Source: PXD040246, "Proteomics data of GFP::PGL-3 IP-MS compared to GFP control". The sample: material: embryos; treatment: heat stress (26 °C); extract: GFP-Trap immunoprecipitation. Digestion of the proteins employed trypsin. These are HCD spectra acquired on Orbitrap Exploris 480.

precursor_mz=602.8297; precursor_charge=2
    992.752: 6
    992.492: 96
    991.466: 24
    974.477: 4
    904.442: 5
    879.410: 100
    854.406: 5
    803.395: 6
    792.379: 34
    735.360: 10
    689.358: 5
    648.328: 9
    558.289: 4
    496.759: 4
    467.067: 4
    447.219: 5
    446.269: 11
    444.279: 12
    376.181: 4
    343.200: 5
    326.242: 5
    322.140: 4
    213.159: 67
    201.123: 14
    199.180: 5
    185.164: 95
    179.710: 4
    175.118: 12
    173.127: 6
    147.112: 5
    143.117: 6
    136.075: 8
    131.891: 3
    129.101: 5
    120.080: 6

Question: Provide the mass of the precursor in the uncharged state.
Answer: Result 1203.645 Da; calc: (m/z − 1.00728) × 2.

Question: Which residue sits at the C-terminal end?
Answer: Residue: arginine (R).

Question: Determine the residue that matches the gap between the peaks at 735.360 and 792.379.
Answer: The step is 57.019; glycine (G) has residue mass 57.021 and matches it.

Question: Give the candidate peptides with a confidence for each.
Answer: VIISGSSDATVR
Posterior probability: 99%

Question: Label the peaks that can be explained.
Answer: [(175.118, "y1"), (446.269, "y4"), (648.328, "y6"), (735.360, "y7"), (792.379, "y8"), (879.410, "y9"), (992.492, "y10"), (213.159, "b2"), (326.242, "b3"), (974.477, "y10-H2O"), (185.164, "a2"), (173.127, "int IS-CO"), (201.123, "int IS")]

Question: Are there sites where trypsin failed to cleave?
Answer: No missed sites.

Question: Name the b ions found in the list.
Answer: b2 and b3.